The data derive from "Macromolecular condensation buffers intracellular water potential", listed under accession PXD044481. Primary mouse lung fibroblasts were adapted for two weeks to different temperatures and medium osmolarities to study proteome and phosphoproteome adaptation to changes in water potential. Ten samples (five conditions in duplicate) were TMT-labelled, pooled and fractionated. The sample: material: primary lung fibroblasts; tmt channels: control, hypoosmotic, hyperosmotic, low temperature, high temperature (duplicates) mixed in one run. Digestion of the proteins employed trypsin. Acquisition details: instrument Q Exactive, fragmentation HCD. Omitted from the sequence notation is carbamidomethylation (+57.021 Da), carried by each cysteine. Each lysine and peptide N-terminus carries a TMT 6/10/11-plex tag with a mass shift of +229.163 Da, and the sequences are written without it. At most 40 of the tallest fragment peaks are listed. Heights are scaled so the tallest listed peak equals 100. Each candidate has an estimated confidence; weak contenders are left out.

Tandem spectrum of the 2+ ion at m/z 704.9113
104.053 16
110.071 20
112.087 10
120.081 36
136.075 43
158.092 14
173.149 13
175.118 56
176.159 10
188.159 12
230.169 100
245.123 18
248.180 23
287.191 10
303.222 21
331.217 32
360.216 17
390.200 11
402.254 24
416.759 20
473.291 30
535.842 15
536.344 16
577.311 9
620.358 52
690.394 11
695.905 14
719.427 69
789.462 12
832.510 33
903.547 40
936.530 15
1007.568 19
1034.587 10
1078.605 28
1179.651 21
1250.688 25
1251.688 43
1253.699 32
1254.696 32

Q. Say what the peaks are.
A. 230.17 cleaved tag | 719.43 b5 | 175.12 y1 | 620.36 b4 | 903.55 b7 | 120.08 imm. F | 832.51 b6 | 331.22 b1 | 473.29 b3 | 1078.61 y10 | 402.25 b2 | 303.22 a1 | 1007.57 y9 | 245.12 y2-NH3 | 104.05 imm. M | 936.53 y8 | 158.09 y1-NH3 | 695.91 precursor-H2O^2 | 789.46 y7 | 690.39 y6 | 1034.59 b8 | 112.09 imm. R-NH3 | 577.31 y5

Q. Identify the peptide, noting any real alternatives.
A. TAAFVLAMLSR
Confidence: confident

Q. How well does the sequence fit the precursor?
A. Referenced to the computed m/z of 704.9128, the error is -2.2 ppm.